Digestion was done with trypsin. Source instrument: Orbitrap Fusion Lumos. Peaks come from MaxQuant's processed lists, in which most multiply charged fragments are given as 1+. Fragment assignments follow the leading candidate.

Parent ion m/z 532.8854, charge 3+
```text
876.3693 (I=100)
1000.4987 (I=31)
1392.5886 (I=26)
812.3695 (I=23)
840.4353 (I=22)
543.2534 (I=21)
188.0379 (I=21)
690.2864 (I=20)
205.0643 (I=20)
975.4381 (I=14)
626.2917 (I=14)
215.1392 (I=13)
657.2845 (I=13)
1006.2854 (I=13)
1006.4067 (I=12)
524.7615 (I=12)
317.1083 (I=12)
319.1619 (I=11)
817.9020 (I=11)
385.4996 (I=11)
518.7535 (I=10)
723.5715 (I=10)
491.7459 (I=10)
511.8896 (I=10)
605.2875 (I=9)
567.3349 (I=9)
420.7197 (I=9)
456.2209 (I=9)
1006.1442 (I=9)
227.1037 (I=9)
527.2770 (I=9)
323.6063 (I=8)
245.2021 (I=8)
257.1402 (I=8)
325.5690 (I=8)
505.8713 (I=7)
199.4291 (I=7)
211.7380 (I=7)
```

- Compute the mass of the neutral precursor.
  1595.634 Da, which is the difference m/z − 1.00728 multiplied by 3.

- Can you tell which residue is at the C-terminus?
  Residue: lysine (K).

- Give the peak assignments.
  y7 876.3693 | y12 1392.5886 | y7-64 812.3695 | y5 543.2534 | y6 690.2864 | b2 205.0643 | y8 975.4381 | y6-64 626.2917 | b7-64 657.2845 | internal NDS 317.1083 | y3 319.1619 | y4 456.2209

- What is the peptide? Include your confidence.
  GM(ox)NDSTVWM(ox)SHGDK
Estimated confidence: 99%